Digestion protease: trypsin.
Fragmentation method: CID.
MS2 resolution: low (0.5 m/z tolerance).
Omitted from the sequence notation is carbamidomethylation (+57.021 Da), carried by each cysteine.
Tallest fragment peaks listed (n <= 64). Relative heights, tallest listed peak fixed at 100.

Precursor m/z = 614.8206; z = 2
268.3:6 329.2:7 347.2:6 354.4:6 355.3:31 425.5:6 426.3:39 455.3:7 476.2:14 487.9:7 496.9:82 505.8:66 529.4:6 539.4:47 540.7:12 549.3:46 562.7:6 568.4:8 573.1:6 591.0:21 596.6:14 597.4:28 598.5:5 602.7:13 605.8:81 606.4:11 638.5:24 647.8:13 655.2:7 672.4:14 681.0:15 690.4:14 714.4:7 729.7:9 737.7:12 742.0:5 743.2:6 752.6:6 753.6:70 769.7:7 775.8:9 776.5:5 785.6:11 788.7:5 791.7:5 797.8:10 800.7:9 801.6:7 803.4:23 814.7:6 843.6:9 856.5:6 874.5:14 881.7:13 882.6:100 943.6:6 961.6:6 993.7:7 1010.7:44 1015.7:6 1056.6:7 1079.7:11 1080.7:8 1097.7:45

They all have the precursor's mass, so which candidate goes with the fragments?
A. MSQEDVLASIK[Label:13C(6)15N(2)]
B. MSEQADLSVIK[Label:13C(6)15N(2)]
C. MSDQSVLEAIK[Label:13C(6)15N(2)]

A, namely MSQEDVLASIK[Label:13C(6)15N(2)].

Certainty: 99%
Peak labels:
268.3 → y2
355.3 → y3
426.3 → y4
539.4 → y5
638.5 → y6
753.6 → y7
882.6 → y8
1010.7 → y9
505.8 → y9++
1097.7 → y10
549.3 → y10++
347.2 → b3
476.2 → b4
690.4 → b6
803.4 → b7
874.5 → b8
961.6 → b9
1079.7 → y10-H2O
329.2 → b3-H2O
672.4 → b6-H2O
856.5 → b8-H2O
943.6 → b9-H2O
1056.6 → b10-H2O
605.8 → precursor-H2O++